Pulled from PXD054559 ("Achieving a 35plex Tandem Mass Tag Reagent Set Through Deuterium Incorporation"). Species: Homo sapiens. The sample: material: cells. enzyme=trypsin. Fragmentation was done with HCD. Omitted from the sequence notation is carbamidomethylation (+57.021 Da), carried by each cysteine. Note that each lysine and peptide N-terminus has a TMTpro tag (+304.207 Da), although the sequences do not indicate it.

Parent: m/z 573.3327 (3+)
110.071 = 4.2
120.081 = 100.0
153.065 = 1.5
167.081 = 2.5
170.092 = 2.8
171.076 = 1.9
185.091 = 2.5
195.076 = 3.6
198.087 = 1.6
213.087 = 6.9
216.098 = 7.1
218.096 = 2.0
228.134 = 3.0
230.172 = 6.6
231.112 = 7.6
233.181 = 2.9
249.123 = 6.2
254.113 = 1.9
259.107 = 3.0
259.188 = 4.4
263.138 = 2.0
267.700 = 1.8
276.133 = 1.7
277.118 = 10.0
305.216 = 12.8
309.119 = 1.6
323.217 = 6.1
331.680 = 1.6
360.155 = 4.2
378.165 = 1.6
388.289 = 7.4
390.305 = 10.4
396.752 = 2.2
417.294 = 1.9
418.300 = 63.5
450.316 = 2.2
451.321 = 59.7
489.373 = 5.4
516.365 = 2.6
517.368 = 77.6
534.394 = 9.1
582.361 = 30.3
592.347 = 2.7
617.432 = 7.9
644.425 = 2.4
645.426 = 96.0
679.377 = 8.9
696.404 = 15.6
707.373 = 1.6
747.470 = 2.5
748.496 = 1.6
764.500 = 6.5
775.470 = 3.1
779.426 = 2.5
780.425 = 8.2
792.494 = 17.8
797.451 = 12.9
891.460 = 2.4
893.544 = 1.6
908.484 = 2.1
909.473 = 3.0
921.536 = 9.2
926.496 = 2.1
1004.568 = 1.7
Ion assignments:
mz,ion
120.081,imm. F
198.087,TN-H2O internal
216.098,TN internal
228.134,VQ internal
249.123,FE-CO internal
259.107,FE-H2O internal
276.133,QF internal
277.118,FE internal
305.216,cleaved tag
360.155,FET-H2O internal
378.165,FET internal
390.305,a1
418.300,b1
451.321,y1
489.373,a2
517.368,b2
582.361,y2
617.432,a3
645.426,b3
679.377,y3-NH3
696.404,y3
764.500,a4
775.470,b4-NH3
780.425,y4-NH3
792.494,b4
797.451,y4
893.544,a5
908.484,y5-H2O
909.473,y5-NH3
921.536,b5
926.496,y5
1004.568,b6-H2O
Proposed peptide: LVQFETNMK
Match probability: 99%
PTMs: only the fixed ones | Theoretical neutral mass: 1716.9730 Da | Intensity explained: 85% | Backbone bonds with an ion: 8 of 8 | Observed mass: 1716.976 Da | Residues the ladder does not order: none